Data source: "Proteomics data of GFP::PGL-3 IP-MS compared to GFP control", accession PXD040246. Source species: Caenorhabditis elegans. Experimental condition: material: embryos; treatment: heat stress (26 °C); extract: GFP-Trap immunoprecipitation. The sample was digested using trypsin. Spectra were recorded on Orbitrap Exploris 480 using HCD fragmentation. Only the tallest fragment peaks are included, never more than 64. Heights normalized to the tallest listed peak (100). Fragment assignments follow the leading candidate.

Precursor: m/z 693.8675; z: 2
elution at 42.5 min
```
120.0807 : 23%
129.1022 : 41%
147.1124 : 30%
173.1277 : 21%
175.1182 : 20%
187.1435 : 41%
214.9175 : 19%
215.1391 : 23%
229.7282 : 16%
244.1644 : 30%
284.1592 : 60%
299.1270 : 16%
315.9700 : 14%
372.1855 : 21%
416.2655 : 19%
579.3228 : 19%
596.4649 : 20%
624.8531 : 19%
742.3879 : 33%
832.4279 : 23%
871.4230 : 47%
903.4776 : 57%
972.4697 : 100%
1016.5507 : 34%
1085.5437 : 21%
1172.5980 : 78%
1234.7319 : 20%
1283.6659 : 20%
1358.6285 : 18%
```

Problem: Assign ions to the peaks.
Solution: y7 = 972.4697, y9 = 1172.5980, b3-H2O = 284.1592, y6 = 871.4230, a2 = 187.1435, y5 = 742.3879, b2 = 215.1391, y8 = 1085.5437, y1 = 175.1182, y4 = 579.3228, y3 = 416.2655

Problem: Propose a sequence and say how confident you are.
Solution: LTSITEYYLQR (prob. 99%)

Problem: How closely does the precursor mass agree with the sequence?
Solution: Against the calculated m/z of 693.8668, the error is +1.0 ppm.

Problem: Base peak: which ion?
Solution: The signal at m/z 972.4697 corresponds to y7, namely the last 7 residues (TEYYLQR), charge 1+.